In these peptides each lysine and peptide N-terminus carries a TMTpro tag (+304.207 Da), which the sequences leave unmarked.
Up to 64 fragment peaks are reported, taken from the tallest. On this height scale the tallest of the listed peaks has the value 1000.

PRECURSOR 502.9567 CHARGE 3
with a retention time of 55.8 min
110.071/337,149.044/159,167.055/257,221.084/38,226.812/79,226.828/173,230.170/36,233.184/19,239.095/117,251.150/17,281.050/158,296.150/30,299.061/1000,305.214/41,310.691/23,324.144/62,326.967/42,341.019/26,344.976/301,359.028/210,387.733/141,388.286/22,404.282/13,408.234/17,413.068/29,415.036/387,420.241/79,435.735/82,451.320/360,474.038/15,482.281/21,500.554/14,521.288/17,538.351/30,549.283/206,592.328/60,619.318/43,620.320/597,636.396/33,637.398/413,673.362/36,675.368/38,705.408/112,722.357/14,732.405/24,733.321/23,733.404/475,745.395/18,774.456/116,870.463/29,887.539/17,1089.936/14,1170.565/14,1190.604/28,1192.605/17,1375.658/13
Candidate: DEAIHWK (confidence 0.99)
Modifications: only the fixed ones | Chemical formula: C57[13C]14H109N13[15N]4O18 | Precursor error: -0.3 ppm | Cleavages seen: 6 of 6 | Precursor neutral mass: 1505.848 Da
Ion assignments:
- 110.07: imm. H
- 251.15: int IH
- 296.15: int HW-CO
- 305.21: whole tag
- 310.69: y(2)-NH3++
- 324.14: int HW
- 387.73: y(3)++
- 420.24: b(1)
- 435.74: b(5)++
- 451.32: y(1)
- 521.29: a(2)
- 549.28: b(2)
- 592.33: a(3)
- 620.32: b(3)
- 637.40: y(2)
- 705.41: a(4)
- 733.40: b(4)
- 774.46: y(3)
- 870.46: b(5)
- 887.54: y(4)

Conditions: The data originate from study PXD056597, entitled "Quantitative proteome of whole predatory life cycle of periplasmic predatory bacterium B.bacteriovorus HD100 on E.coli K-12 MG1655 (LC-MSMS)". Sample origin: Bdellovibrio bacteriovorus HD100. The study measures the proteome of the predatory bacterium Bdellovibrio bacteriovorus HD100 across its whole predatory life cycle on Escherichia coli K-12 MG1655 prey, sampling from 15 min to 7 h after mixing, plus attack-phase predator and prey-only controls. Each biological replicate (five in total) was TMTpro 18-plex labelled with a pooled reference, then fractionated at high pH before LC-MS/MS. Conditions of this sample: strain: HD100 and K-12 MG1655; material: cell pellet; genotype: wild type; medium: Ca/HEPES buffer. Digestion: trypsin. Note that the instrument was Orbitrap Fusion Lumos.